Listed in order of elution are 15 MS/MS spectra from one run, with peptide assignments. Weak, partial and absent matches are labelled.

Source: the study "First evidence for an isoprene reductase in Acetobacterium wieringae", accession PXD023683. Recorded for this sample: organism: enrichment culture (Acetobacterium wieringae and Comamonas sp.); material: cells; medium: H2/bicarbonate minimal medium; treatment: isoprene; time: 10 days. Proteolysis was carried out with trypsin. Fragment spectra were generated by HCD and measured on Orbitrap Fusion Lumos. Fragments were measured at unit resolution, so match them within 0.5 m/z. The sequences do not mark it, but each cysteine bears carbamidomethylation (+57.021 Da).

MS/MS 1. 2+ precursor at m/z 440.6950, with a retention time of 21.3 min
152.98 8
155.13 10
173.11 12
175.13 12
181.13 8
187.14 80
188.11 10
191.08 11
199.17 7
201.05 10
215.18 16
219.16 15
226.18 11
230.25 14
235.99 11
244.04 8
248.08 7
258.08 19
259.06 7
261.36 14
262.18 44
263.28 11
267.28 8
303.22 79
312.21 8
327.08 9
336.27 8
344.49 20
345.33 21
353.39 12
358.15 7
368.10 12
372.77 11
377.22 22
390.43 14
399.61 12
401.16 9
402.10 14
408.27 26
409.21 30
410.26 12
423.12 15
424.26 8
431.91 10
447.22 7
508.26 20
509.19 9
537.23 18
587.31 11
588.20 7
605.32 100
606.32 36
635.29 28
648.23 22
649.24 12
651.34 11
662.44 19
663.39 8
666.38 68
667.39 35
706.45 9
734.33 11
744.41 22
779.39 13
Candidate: SSTPMDSR [very likely, 95%]
Mods: none; Molecular formula: C33H57N11O15S; Matched intensity: 33%; Neutral mass: 879.375 Da
Annotated peaks: 605.32 = y5, 303.22 = y5++, 262.18 = y2, 606.32 = y5 iso1, 377.22 = y3, 508.26 = y4, 258.08 = b3-H2O, 175.13 = b2 or y1, 587.31 = y5-H2O, 431.91 = precursor-H2O++, 706.45 = y6 or b7, 509.19 = y4 iso1, 244.04 = y2-H2O, 248.08 = a3

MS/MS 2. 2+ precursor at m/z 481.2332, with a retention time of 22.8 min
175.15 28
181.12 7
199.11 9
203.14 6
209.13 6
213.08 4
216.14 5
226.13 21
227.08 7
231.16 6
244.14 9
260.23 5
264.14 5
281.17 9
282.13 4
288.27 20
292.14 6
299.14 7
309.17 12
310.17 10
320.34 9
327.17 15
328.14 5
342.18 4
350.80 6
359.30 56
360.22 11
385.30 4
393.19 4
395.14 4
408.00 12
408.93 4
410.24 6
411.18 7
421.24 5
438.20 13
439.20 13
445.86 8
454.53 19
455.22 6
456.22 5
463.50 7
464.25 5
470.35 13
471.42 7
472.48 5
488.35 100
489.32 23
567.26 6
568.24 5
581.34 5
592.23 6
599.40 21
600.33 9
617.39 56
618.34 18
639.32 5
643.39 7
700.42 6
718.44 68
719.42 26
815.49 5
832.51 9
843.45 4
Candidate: ENTEEAIR [near certain, 99%]
Mods: none; Molecular formula: C38H64N12O17; Matched intensity: 64%; Neutral mass: 960.452 Da
Annotated peaks: 488.35 = y4, 718.44 = y6, 617.39 = y5, 359.30 = y3, 175.15 = y1, 719.42 = y6 iso1, 489.32 = y4 iso1, 599.40 = y5-H2O, 226.13 = b2-H2O, 288.27 = y2, 618.34 = y5 iso1, 327.17 = b3-H2O, 470.35 = y4-H2O, 309.17 = y5++, 360.22 = y3 iso1, 832.51 = y7, 244.14 = b2, 700.42 = y6-H2O, 815.49 = y7-NH3, 216.14 = a2

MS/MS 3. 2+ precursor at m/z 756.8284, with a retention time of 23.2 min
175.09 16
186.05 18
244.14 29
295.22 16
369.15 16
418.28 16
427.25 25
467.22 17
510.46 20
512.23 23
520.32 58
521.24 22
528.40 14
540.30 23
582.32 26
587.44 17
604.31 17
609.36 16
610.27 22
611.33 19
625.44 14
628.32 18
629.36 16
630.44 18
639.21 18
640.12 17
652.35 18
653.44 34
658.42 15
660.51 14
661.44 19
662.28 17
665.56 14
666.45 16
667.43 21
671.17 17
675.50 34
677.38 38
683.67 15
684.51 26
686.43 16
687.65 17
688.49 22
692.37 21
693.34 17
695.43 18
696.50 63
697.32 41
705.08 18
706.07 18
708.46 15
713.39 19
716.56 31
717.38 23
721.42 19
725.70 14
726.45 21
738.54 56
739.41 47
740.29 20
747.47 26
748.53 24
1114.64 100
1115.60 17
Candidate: no peptide assigned
Neutral mass: 1511.642 Da

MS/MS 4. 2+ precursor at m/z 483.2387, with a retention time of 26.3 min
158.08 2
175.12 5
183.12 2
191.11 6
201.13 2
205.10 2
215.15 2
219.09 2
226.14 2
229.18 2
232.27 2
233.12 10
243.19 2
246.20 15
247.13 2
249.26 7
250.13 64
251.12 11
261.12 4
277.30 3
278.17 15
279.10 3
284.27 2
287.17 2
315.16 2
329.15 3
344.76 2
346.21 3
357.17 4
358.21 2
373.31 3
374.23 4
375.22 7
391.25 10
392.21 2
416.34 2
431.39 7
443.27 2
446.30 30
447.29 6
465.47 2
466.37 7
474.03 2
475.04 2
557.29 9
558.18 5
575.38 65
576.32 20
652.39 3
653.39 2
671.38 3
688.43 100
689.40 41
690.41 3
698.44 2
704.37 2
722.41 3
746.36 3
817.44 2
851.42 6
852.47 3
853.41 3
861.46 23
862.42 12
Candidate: NYLEAEAR [near certain, 99%]
Mods: none; Molecular formula: C41H64N12O15; Matched intensity: 73%; Neutral mass: 964.463 Da
Annotated peaks: 688.43 = y6, 575.38 = y5, 250.13 = a2, 689.40 = y6 iso1, 446.30 = y4, 576.32 = y5 iso1, 246.20 = y2, 278.17 = b2, 391.25 = b3, 557.29 = y5-H2O, 375.22 = y3, 447.29 = y4 iso1, 851.42 = y7, 175.12 = y1, 374.23 = b3-NH3, 261.12 = b2-NH3, 357.17 = y3-H2O, 373.31 = b3-H2O, 852.47 = y7 iso1, 671.38 = y6-NH3, 392.21 = b3 iso1, 344.76 = y6++, 229.18 = y2-NH3

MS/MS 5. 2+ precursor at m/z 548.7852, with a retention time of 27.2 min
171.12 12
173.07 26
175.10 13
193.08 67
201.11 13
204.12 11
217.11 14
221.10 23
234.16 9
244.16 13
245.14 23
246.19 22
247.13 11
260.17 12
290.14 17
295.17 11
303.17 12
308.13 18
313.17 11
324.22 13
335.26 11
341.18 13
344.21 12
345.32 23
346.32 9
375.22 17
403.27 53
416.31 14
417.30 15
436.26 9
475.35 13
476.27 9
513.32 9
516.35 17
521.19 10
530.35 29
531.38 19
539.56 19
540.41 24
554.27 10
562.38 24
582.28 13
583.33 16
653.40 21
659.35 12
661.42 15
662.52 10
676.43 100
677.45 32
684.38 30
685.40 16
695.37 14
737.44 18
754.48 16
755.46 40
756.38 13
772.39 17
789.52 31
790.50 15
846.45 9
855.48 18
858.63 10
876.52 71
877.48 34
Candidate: GYSINSSQIK [very likely, 95%]
Mods: none; Molecular formula: C47H77N13O17; Matched intensity: 41%; Neutral mass: 1095.556 Da
Annotated peaks: 676.43 = y6, 876.52 = y8, 193.08 = a2, 403.27 = b4-H2O, 877.48 = y8 iso1, 677.45 = y6 iso1, 789.52 = y7, 562.38 = y5, 221.10 = b2, 308.13 = b3, 290.14 = b3-H2O, 790.50 = y7 iso1, 475.35 = y4, 659.35 = y6-NH3, 260.17 = y2

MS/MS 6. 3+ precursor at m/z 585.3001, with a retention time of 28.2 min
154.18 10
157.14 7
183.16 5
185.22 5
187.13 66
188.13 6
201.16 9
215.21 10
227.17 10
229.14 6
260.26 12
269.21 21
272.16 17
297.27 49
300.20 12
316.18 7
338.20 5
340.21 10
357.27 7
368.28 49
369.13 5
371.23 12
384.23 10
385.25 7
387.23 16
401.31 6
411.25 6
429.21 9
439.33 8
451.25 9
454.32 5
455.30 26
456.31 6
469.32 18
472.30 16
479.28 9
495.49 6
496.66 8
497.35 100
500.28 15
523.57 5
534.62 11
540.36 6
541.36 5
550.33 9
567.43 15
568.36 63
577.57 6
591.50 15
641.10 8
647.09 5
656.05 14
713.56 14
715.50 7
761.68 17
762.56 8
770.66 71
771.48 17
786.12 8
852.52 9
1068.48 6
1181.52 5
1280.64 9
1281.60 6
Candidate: TINDTYGHHAGDLVLK [very likely, 85%]
Mods: none; Molecular formula: C77H120N22O25; Matched intensity: 29%; Neutral mass: 1752.878 Da
Annotated peaks: 770.66 = y14++, 187.13 = a2, 455.30 = y4-NH3, 472.30 = y4, 713.56 = y13++, 656.05 = y12++, 371.23 = b10+++, 260.26 = y2, 215.21 = b2, 852.52 = y8, 715.50 = y7, 495.49 = y9++, 456.31 = y4-NH3 iso1, 454.32 = y4-H2O, 647.09 = y12-H2O++

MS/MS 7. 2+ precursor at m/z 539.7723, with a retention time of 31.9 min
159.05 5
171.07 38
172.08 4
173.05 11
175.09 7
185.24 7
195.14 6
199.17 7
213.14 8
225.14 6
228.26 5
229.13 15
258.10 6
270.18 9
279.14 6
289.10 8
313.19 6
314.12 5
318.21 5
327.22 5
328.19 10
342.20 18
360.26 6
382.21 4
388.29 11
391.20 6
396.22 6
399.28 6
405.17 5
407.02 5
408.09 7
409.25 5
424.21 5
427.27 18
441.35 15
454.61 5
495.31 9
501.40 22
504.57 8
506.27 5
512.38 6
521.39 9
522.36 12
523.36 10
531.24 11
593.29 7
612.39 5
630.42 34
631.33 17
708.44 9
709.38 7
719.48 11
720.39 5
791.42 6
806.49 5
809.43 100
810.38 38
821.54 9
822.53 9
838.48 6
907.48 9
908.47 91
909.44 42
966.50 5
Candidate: none found
Neutral mass: 1077.530 Da

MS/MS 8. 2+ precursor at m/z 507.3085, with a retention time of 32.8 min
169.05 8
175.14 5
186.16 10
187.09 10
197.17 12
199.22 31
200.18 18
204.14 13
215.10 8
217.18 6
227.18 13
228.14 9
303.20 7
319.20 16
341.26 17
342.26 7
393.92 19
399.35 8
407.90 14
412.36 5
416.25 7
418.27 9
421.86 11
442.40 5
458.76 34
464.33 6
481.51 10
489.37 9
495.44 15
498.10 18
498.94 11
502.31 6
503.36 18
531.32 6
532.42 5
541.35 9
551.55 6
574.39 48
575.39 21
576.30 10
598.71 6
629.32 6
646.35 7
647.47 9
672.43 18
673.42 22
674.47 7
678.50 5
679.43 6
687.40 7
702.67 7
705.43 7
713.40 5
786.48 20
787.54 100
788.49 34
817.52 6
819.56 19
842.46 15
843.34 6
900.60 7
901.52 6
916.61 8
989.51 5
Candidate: IINVASIAGR [near certain, 99%]
Mods: none; Molecular formula: C44H80N14O13; Matched intensity: 43%; Neutral mass: 1012.602 Da
Annotated peaks: 787.54 = y8, 574.39 = y6, 788.49 = y8 iso1, 199.22 = a2, 673.42 = y7, 575.39 = y6 iso1, 503.36 = y5, 341.26 = b3, 227.18 = b2, 215.10 = y2-NH3, 399.35 = y4-NH3, 303.20 = y3, 900.60 = y9, 416.25 = y4, 674.47 = y7 iso1, 412.36 = a4, 175.14 = y1

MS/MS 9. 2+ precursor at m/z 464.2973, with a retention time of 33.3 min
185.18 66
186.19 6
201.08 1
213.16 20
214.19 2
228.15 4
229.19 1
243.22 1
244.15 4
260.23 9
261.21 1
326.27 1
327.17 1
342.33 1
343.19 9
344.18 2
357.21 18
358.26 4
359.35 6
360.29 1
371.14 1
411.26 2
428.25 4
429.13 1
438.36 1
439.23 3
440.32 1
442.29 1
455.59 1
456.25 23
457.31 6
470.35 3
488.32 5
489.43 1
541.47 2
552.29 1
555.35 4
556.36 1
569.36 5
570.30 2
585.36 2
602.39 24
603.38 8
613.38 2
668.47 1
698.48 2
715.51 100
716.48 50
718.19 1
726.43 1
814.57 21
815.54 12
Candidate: LVINEVIK [very likely, 95%]
Mods: none; Molecular formula: C43H78N10O12; Matched intensity: 79%; Neutral mass: 926.580 Da
Annotated peaks: 715.51 = y6, 185.18 = a2, 716.48 = y6 iso1, 602.39 = y5, 456.25 = precursor-NH3++, 814.57 = y7, 213.16 = b2, 815.54 = y7 iso1, 260.23 = y2, 603.38 = y5 iso1, 359.35 = y3, 569.36 = b5, 488.32 = y4, 470.35 = y4-H2O, 585.36 = y5-NH3, 570.30 = b5 iso1, 360.29 = y3 iso1, 489.43 = y4 iso1

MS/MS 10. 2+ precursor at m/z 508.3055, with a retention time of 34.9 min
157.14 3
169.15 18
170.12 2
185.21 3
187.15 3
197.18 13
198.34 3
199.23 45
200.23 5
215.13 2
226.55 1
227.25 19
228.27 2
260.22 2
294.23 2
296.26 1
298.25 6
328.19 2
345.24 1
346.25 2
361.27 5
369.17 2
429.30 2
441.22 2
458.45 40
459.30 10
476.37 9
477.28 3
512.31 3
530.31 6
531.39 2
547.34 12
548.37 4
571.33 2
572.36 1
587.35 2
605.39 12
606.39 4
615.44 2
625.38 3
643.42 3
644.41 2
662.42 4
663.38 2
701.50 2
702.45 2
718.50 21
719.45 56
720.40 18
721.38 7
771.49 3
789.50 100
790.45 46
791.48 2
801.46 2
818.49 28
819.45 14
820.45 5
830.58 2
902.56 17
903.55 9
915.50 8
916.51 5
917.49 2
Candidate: LLALEDTLK [near certain, 98%]
Mods: none; Molecular formula: C46H82N10O15; Matched intensity: 49%; Neutral mass: 1014.596 Da
Annotated peaks: 789.50 = y7, 790.45 = y7 iso1, 199.23 = a2, 718.50 = y6, 227.25 = b2, 902.56 = y8, 605.39 = y5, 903.55 = y8 iso1, 476.37 = y4, 298.25 = b3, 361.27 = y3, 606.39 = y5 iso1, 771.49 = y7-H2O, 477.28 = y4 iso1, 701.50 = y6-NH3, 260.22 = y2

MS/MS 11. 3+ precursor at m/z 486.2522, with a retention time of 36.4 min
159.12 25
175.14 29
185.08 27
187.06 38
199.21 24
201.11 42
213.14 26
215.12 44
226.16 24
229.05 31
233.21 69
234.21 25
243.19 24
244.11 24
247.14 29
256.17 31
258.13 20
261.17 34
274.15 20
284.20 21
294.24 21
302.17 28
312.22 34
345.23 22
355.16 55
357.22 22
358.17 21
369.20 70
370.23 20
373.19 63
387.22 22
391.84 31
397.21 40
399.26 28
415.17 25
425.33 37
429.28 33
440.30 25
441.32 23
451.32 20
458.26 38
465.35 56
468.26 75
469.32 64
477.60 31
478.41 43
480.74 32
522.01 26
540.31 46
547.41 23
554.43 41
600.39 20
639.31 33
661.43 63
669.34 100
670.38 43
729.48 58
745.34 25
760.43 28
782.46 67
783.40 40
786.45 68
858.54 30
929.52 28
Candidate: EGDILFIDEIHR [near certain, 99%]
Mods: none; Molecular formula: C65H101N17O21; Matched intensity: 34%; Neutral mass: 1455.735 Da
Annotated peaks: 669.34 = y5, 782.46 = y6, 465.35 = y7++, 670.38 = y5 iso1, 554.43 = y4, 397.21 = b4-H2O, 783.40 = y6 iso1, 187.06 = b2, 425.33 = y3, 312.22 = y2, 391.84 = y6++, 175.14 = y1, 302.17 = b3, 929.52 = y7, 522.01 = y8++, 213.14 = y3++, 159.12 = a2, 415.17 = b4, 387.22 = a4, 284.20 = b3-H2O, 294.24 = y2-H2O, 274.15 = a3

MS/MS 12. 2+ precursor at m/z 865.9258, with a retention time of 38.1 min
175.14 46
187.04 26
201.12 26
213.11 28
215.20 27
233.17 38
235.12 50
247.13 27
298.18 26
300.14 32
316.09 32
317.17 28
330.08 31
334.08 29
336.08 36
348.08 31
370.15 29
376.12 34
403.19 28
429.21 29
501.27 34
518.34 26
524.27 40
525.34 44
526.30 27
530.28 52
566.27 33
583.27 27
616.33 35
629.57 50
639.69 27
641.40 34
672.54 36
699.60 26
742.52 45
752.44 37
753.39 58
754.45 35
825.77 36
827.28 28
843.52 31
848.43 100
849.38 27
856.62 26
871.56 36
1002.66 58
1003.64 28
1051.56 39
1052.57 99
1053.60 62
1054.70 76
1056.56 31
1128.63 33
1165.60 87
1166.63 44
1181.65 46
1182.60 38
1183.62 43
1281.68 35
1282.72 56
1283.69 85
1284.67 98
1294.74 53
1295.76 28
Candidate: YTTAEYMEIVNQIR [near certain, 99%]
Mods: none; Molecular formula: C76H119N19O25S; Matched intensity: 23%; Neutral mass: 1729.837 Da
Annotated peaks: 1165.60 = y9, 1002.66 = y8, 1294.74 = y10, 530.28 = y4, 629.57 = y5, 175.14 = y1, 742.52 = y6, 1166.63 = y9 iso1, 871.56 = y7, 566.27 = b5, 1003.64 = y8 iso1, 1295.76 = y10 iso1, 583.27 = y9++, 247.13 = b2-H2O

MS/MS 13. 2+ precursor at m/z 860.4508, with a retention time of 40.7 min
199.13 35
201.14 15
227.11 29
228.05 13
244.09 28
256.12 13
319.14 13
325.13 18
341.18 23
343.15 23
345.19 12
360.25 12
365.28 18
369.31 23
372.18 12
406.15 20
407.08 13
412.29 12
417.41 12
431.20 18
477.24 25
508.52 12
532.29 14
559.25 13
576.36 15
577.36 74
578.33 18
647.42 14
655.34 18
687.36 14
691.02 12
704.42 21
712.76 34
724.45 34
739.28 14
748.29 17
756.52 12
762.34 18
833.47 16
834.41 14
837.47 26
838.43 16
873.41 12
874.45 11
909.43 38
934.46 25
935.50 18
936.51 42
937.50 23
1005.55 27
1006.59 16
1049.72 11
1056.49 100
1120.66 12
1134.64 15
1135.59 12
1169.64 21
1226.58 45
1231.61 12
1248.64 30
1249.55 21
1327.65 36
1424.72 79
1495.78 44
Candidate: EVNEQAIVLFPDFAK [near certain, 98%]
Mods: none; Molecular formula: C80H122N18O24; Matched intensity: 29%; Neutral mass: 1718.887 Da
Annotated peaks: 577.36 = y5, 936.51 = y8, 1327.65 = a12, 724.45 = y6, 1248.64 = y11, 837.47 = y7, 343.15 = b3, 937.50 = y8 iso1, 1249.55 = y11 iso1, 365.28 = y3, 325.13 = b3-H2O, 578.33 = y5 iso1, 838.43 = y7 iso1, 201.14 = a2 or y2-NH3, 559.25 = y5-H2O, 1120.66 = y10, 1049.72 = y9

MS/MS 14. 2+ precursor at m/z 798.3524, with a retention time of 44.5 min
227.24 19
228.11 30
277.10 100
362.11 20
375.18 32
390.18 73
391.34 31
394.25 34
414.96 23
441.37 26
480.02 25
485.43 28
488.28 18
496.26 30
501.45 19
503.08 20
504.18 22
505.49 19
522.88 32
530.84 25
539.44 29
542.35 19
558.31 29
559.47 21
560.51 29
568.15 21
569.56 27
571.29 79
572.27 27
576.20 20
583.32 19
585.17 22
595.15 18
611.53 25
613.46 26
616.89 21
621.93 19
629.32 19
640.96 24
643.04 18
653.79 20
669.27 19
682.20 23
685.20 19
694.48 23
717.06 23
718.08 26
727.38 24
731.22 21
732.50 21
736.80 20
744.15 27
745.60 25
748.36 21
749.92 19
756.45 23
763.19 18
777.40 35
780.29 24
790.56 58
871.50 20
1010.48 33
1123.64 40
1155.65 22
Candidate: unknown
Neutral mass: 1594.690 Da

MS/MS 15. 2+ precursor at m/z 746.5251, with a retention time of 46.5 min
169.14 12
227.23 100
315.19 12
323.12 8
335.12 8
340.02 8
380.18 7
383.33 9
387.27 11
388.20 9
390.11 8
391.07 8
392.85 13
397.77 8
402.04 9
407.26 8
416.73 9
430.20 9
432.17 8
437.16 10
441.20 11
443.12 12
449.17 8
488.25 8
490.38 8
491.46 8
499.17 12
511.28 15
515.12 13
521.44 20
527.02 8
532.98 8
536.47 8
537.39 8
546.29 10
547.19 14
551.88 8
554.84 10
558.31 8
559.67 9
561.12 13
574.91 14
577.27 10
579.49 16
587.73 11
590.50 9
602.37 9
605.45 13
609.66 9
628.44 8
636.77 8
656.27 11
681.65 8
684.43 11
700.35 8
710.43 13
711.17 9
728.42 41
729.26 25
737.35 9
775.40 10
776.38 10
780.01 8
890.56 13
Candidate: no confident match
Neutral mass: 1491.036 Da